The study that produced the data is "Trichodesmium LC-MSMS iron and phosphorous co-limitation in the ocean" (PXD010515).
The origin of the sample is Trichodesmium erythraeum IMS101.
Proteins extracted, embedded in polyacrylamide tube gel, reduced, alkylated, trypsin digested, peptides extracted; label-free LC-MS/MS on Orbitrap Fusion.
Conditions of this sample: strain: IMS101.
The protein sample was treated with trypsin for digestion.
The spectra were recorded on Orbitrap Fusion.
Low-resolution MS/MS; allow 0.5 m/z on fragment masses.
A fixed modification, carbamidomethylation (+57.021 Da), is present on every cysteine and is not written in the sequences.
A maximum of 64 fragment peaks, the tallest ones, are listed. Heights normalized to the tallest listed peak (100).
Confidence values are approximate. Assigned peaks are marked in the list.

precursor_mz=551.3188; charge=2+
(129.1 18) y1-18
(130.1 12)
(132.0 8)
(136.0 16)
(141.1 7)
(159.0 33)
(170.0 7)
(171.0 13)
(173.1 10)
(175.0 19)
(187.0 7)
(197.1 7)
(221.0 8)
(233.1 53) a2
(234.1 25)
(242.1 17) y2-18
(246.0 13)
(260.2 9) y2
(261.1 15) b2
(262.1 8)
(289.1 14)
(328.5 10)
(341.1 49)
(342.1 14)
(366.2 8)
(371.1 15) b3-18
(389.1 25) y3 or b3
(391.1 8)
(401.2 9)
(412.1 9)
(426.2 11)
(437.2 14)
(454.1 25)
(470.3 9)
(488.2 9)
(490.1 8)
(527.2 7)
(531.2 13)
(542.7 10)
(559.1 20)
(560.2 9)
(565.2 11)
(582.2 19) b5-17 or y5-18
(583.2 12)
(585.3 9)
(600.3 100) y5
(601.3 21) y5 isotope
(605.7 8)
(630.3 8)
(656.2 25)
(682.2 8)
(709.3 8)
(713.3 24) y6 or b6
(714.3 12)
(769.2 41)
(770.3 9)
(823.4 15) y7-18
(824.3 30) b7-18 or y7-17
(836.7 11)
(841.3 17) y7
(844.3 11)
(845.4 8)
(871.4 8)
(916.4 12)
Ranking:
#1 FLQLPNELK: 0.99
Modified residues: none; Formula: C52H84N12O14; Precursor mass error: +0.0 ppm; Cleavages seen: 3 of 8; Protein match: Methyltransferase type 11 (Tery_3753, Q10Y69); Position in protein: 1833-1841; Organism: Trichodesmium erythraeum; Neutral mass: 1100.623 Da